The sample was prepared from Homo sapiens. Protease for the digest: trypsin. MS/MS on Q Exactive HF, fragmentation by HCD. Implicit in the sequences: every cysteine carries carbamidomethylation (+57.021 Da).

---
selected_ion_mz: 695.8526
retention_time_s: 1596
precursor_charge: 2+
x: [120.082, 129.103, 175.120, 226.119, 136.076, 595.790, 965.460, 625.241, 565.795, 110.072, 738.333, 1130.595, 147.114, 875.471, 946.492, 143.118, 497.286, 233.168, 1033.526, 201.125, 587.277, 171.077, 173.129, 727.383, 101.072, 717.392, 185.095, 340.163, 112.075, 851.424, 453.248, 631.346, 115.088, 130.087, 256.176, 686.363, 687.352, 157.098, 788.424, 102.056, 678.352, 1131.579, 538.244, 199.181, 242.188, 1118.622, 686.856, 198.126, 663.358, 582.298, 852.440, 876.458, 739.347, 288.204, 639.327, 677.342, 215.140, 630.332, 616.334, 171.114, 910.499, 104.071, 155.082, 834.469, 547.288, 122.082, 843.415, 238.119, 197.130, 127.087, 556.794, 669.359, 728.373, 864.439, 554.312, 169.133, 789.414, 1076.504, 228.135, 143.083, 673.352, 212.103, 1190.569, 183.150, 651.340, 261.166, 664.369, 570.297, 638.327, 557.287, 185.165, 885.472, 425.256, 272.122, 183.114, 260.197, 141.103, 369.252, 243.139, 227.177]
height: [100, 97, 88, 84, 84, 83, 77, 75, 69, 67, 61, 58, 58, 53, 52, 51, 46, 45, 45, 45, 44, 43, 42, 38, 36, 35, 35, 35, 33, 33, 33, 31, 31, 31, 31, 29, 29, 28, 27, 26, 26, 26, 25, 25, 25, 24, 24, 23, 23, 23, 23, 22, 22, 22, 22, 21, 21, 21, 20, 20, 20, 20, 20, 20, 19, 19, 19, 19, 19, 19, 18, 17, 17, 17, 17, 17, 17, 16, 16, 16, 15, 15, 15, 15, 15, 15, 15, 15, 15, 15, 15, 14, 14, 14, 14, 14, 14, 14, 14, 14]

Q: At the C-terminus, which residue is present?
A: Lysine, written K.

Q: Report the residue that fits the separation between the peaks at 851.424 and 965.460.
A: Here the gap is 114.036, a match for asparagine (N) with its residue mass of 114.043.

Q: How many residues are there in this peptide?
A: 12 residues long.

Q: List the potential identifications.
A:
  LSPQNLISCCAK | confident, 99%

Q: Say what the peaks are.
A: 129.103: y1-H2O, 595.790: y10++, 965.460: y8, 625.241: y5, 738.333: y6, 147.114: y1, 201.125: b2, 587.277: y10-NH3++, 173.129: a2, 101.072: imm Q, 851.424: y7, 130.087: y1-NH3, 1076.504: y9-NH3, 1190.569: y10, 183.114: b2-H2O

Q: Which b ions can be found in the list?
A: b2.

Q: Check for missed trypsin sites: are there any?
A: Zero.

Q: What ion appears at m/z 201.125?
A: The annotation at m/z 201.125 is b2, which stands for the first 2 residues (LS), charge 1+.

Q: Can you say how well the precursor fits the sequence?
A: The m/z calculates to 695.8445, so the error is +11.6 ppm.